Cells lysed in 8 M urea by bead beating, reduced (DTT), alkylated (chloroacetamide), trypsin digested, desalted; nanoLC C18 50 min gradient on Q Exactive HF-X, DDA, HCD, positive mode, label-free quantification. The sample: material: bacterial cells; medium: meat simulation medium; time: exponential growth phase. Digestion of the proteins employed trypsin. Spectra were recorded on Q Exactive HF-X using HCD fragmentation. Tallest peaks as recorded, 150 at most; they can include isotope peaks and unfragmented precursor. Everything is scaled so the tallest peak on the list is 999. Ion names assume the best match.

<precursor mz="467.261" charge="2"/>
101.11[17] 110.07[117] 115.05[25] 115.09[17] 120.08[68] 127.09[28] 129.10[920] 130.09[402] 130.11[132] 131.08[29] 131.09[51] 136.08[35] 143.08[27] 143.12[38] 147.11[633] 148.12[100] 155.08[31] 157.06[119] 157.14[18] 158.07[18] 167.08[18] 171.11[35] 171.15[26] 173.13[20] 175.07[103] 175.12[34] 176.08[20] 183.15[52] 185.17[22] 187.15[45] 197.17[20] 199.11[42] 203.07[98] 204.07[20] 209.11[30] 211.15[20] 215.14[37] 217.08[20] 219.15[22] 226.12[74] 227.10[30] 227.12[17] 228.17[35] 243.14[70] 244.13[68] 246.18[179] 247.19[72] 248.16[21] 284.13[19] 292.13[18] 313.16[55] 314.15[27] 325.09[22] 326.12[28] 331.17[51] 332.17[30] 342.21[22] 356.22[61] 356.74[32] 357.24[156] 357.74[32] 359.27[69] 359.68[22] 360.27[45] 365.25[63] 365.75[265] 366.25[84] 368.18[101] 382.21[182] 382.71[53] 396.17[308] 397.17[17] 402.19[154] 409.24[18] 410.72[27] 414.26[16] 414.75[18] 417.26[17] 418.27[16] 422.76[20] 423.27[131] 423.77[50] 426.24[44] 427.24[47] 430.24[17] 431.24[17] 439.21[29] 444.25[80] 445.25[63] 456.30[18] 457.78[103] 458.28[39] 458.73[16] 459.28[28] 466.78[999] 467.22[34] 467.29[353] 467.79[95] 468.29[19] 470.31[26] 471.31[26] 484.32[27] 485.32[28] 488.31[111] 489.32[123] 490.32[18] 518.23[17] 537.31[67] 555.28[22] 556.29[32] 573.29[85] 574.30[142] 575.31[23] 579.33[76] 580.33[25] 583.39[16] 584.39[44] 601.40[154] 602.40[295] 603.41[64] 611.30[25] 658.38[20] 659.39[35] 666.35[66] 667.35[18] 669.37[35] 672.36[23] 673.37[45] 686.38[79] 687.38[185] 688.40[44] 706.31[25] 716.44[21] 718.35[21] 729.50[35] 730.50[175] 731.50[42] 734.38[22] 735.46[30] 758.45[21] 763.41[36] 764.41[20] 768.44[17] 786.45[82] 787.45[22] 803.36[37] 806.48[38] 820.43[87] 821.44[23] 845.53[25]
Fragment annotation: immonium K = 101.11; y1-H2O = 129.10; y1-NH3 = 130.09; y1-H2O iso1 = 130.11; y1-NH3 iso1 = 131.09; immonium Y = 136.08; a2 = 143.12; y1 = 147.11; y1 iso1 = 148.12; b2 = 171.11; y2-H2O = 228.17; y2 = 246.18; y2 iso1 = 247.19; internal GPE = 284.13; internal GAY = 292.13; y7^2+ = 382.21; y7^2+ iso1 = 382.71; y3 = 409.24; y8^2+ = 410.72; internal PEGAY = 518.23; y5 = 537.31; y6 = 666.35; y6 iso1 = 667.35; y7 = 763.41; y7 iso1 = 764.41; y8 = 820.43
Best match: LGPEGAYVK (0.99)
Modifications: none; Calculated mass: 932.4967 Da; Explained intensity: 30%; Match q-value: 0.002; Observed mass: 932.507 Da; Residues whose order the peaks leave open: G5-A6